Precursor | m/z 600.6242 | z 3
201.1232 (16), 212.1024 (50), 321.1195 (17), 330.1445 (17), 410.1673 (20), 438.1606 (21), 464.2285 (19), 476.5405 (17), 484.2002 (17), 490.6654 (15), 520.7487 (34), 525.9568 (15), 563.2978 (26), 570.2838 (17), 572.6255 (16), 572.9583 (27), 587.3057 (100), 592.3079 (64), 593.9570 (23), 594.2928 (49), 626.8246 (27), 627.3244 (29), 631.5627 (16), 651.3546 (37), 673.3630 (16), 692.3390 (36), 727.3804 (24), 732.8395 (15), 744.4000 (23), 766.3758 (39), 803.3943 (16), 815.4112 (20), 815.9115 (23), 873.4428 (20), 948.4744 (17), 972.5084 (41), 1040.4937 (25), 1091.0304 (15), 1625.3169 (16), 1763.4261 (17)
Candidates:
1. [Gln->pyro-Glu]-QEEEKPRDIEVTMGR - 0.90
Precursor error: -0.7 ppm | Bond coverage: 5 of 14 | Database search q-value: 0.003 | Organism: Chaetomium thermophilum | Measured neutral mass: 1798.851 Da
Assigned peaks:
- y10++, 587.3057
- y11++, 651.3546
- y6+, 692.3390
- y5+, 563.2978
- y4+, 464.2285

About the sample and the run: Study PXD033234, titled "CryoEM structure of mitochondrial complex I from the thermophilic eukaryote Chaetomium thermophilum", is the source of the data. In terms of species, the sample is from Thermochaetoides thermophila. Sample details: material: purified mitochondrial complex I. The proteins had been digested by trypsin. Fragmentation: HCD; instrument: Orbitrap Fusion Lumos.